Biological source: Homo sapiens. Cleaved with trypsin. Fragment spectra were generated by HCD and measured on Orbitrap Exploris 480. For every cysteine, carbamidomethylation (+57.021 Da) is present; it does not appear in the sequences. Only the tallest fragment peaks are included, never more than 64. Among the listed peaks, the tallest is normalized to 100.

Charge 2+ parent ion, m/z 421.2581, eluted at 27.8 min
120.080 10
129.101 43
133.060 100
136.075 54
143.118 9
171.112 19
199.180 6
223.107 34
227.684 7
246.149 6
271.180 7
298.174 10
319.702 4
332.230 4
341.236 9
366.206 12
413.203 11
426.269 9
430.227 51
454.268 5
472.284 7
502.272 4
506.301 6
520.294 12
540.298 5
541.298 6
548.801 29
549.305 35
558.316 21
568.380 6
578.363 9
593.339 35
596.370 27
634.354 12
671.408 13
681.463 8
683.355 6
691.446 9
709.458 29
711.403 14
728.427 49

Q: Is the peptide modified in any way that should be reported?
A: Negative.

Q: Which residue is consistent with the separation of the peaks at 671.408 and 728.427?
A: The two peaks differ by 57.019; this matches glycine (G), residue mass 57.021.

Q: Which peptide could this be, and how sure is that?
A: LGIKPSIN
Reliability: confident

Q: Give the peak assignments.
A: y1+ at 133.060, a2+ at 143.118, b2+ at 171.112, PSI internal at 298.174, y4-NH3+ at 413.203, IKPS internal at 426.269, y4+ at 430.227, y5-NH3+ at 541.298, a6+ at 568.380, b6-H2O+ at 578.363, b6+ at 596.370, y6+ at 671.408, a7+ at 681.463, b7-H2O+ at 691.446, b7+ at 709.458, y7-NH3+ at 711.403, y7+ at 728.427

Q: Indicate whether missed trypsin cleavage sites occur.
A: No missed sites.